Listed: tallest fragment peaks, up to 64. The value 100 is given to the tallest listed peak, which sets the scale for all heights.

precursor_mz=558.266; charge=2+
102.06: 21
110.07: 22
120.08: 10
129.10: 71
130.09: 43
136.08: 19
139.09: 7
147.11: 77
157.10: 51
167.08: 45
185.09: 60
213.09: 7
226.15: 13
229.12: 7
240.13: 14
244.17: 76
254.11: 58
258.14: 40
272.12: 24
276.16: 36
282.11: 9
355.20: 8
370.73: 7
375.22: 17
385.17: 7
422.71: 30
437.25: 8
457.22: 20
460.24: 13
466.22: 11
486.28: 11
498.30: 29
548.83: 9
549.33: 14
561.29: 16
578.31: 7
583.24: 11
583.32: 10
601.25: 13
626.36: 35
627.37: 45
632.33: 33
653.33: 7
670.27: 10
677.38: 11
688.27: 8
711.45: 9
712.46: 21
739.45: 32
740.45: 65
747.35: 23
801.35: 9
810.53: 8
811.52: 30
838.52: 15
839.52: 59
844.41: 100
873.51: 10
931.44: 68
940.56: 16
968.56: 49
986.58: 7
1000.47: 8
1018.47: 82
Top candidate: PSSPDATSEPK (confident, 99%)
Elemental formula: C46H74N12O20
Bond coverage: 9 of 10
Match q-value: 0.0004
Cleavage: one end was not made by the enzyme
Order not shown by the fragments: S8-E9
Ions assigned:
m/z 102.06: immonium E
m/z 129.10: y1-H2O
m/z 130.09: y1-NH3
m/z 147.11: y1
m/z 157.10: a2
m/z 167.08: b2-H2O
m/z 185.09: b2
m/z 213.09: int. PD
m/z 226.15: y2-H2O
m/z 244.17: y2
m/z 254.11: b3-H2O
m/z 272.12: b3
m/z 355.20: y3-H2O
m/z 385.17: int. PDAT
m/z 422.71: y8++
m/z 457.22: y9-H2O++
m/z 460.24: y4
m/z 466.22: y9++
m/z 561.29: y5
m/z 601.25: int. PDATSE
m/z 632.33: y6
m/z 747.35: y7
m/z 844.41: y8
m/z 931.44: y9
m/z 1018.47: y10

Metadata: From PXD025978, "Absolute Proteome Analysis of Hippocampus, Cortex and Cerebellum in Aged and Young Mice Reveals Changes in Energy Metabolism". The sample was sourced from Mus musculus. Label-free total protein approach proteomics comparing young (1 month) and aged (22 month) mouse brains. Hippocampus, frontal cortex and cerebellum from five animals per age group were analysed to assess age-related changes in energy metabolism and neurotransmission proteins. Brain regions lysed in SDS; MED FASP digestion with LysC then trypsin without cysteine alkylation; LC-MS/MS on Q Exactive HF; MaxQuant analysis with total protein approach quantification. Sample details: strain: C57BL/10J; extract: SDS lysate, MED FASP LysC and trypsin digest. Enzyme used for proteolysis: trypsin. Mass spectrometer Q Exactive HF, fragmentation HCD.